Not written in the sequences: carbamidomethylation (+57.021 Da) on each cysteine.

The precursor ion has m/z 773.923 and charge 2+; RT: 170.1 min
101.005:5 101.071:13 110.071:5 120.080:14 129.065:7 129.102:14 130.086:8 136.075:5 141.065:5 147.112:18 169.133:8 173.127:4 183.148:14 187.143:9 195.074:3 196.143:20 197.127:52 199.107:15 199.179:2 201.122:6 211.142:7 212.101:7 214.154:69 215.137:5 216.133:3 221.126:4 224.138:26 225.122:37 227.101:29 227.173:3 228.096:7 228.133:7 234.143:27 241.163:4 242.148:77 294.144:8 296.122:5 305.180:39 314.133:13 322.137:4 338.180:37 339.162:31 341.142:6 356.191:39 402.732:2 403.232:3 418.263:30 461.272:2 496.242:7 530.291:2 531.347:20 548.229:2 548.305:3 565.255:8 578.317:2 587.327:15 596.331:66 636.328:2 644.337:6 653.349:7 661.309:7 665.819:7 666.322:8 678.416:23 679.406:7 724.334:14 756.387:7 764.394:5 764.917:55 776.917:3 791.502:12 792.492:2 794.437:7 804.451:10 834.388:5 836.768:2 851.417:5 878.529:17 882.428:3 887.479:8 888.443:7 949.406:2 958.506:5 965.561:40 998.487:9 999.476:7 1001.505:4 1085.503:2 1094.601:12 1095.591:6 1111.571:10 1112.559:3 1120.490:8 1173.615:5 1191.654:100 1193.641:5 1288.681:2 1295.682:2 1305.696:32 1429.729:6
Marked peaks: 147.11 y1+ | 234.14 y2+ | 305.18 y3+ | 418.26 y4+ | 531.35 y5+ | 678.42 y6+ | 791.50 y7+ | 878.53 y8+ | 965.56 y9+ | 1094.60 y10+ | 1191.65 y11+ | 596.33 y11++ | 1305.70 y12+ | 653.35 y12++ | 242.15 b2+ | 356.19 b3+ | 129.10 y1-H2O+ | 130.09 y1-NH3+ | 216.13 y2-H2O+ | 587.33 y11-H2O++ | 1288.68 y12-NH3+ | 224.14 b2-H2O+ | 225.12 b2-NH3+ | 338.18 b3-H2O+ | 339.16 b3-NH3+ | 565.26 b5-NH3+ | 851.42 b8-H2O+ | 998.49 b9-H2O+ | 999.48 b9-NH3+ | 1111.57 b10-H2O+ | 1112.56 b10-NH3+ | 1295.68 b12-H2O+ | 101.07 a1+ | 214.15 a2+ | 764.92 precursor-H2O++ | 173.13 internal-SL-CO | 199.11 internal-PE-CO | 199.18 internal-II-CO | 201.12 internal-SL | 212.10 internal-NP | 227.10 internal-PE | 227.17 internal-II | 228.13 internal-LN | 296.12 internal-PES-H2O | 314.13 internal-PES | 341.14 internal-NPE | 461.27 internal-SLFI | 120.08 imm. F
Candidates, best first:
* QLNPESSLFIIASK (99%)
Modifications: none; Calculated mass: 1545.8403 Da; Explained intensity: 75%; From protein: Glucose-6-phosphate isomerase (GPI, P06744); Observed mass: 1545.831 Da

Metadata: The biological source of the sample is Homo sapiens. Sample details: material: colorectal tissue, microdissected cells (FFPE); clinical group: adenoma. The fragments were produced by HCD.